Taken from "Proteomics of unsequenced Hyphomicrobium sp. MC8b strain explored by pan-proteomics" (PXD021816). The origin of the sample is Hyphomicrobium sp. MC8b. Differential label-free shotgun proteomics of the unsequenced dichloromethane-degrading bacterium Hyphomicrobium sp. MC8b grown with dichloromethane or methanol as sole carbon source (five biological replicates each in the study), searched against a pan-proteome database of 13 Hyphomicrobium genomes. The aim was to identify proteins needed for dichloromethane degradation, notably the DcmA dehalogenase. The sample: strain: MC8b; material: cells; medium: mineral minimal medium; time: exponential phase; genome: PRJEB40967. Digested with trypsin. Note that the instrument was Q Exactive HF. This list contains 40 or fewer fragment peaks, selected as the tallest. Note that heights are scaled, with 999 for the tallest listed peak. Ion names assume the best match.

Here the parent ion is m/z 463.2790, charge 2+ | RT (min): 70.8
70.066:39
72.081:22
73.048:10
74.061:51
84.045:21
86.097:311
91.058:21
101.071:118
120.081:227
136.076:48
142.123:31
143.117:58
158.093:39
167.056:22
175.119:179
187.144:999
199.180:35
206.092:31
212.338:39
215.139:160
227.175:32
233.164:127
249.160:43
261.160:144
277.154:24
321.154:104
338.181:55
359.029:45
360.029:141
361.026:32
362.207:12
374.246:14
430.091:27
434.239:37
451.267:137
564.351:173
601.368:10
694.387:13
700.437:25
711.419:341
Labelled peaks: 175.119 = y1 +R, 338.181 = y2 +Y, 451.267 = y3 +I, 564.351 = y4 +L, 711.419 = y5 +F, 215.139 = b2 +TL, 362.207 = b3 +F, 158.093 = y1-NH3, 321.154 = y2-NH3, 434.239 = y3-NH3, 694.387 = y5-NH3, 74.061 = a1, 187.144 = a2, 199.180 = internal-LI-CO, 227.175 = internal-LI, 233.164 = internal-LF-CO, 249.160 = internal-IY-CO, 261.160 = internal-LF, 277.154 = internal-IY, 374.246 = internal-LFL, 86.097 = imm(L/I), 120.081 = imm(F), 136.076 = imm(Y)
Sequences that fit:
1. TLFLIYR, high
PTMs: none; Molecular formula: C46H72N10O10; Mass error: +0.2 ppm; Matched intensity: 83%; Bonds covered: 5 of 6; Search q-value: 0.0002; Protein: DUF1134 domain-containing protein (HYPDE_34003, N0B638); Measured neutral mass: 924.543 Da